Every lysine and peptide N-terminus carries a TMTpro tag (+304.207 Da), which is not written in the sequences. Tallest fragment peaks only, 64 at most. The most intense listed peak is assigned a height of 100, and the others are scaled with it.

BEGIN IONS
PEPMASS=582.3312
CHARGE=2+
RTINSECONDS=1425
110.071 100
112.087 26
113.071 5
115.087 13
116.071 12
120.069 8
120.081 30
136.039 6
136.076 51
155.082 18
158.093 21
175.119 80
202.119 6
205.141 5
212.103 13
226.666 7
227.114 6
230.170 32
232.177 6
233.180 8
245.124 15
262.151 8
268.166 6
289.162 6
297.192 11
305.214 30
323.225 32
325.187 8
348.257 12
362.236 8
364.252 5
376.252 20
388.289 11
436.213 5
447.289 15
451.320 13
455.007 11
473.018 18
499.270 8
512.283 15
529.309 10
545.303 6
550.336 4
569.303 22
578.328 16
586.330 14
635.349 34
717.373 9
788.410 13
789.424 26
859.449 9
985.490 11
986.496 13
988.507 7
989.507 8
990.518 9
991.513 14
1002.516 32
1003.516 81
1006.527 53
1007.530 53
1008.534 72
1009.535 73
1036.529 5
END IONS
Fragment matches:
y1 175.119
y2 262.151
y5 529.309
y6 586.330
y7 717.373
y8 788.410
b1 376.252
b2 447.289
b3 578.328
b4 635.349
b6 789.424
y1-17 158.093
y2-17 245.124
y5-17 512.283
y6-17 569.303
a1 348.257
a3 550.336
GPG internal 212.103
PGI internal 268.166
GPGI internal 325.187
imm R-17 112.087
whole tag 305.214
Best match: AAMGPGISR
Confidence: almost certain
Formula: C43[13C]7H87N13[15N]2O14S | Mass error: +2.2 ppm | Share of listed intensity explained: 32% | Bonds covered: 7 of 8 | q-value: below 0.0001 | Source protein: Phosphopentomutase (PGM2, Q96G03) | Location: 64-72 | Precursor neutral mass: 1162.648 Da

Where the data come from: In terms of species, the sample is from Homo sapiens. Sample details: strain: LNCaP; material: nuclear lysate. For digestion, trypsin was used. How were the spectra acquired? On Orbitrap Exploris 480, using HCD.